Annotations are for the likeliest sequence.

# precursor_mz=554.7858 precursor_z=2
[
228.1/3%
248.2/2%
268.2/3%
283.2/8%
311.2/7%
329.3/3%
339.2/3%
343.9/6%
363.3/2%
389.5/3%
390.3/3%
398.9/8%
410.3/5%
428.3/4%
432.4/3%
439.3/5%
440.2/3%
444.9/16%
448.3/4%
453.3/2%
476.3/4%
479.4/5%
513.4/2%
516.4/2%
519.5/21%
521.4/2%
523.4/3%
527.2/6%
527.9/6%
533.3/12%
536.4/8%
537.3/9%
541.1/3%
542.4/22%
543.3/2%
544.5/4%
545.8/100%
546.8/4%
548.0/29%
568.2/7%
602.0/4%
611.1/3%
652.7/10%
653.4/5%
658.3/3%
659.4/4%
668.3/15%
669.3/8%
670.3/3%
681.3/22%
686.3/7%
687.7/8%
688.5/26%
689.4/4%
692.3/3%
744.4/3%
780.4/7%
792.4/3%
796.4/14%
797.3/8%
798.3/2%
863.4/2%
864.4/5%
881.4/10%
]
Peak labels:
228.1	b2
311.2	b3-H2O
329.3	b3
410.3	b4-H2O
428.3	b4
453.3	y3
545.8	precursor-H2O++
568.2	y4
681.3	y5
780.4	y6
863.4	y7-H2O
864.4	y7-NH3
881.4	y7
ID: LNTVIDYDR
Confidence: 0.90
Molecular formula: C48H77N13O17 | Precursor error: +0.9 ppm | Matched intensity: 34% | Precursor neutral mass: 1107.557 Da | Order not fixed by the main ion series: L1-N2, Y7-R9

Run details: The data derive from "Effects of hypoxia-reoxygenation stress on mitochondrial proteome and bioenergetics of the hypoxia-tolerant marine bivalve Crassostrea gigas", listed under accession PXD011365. Sample from Magallana gigas. Experimental condition: material: gill mitochondria; extract: phosphoprotein-enriched mitochondrial proteins. The digestion used trypsin. Low-resolution MS/MS; allow 0.5 m/z on fragment masses.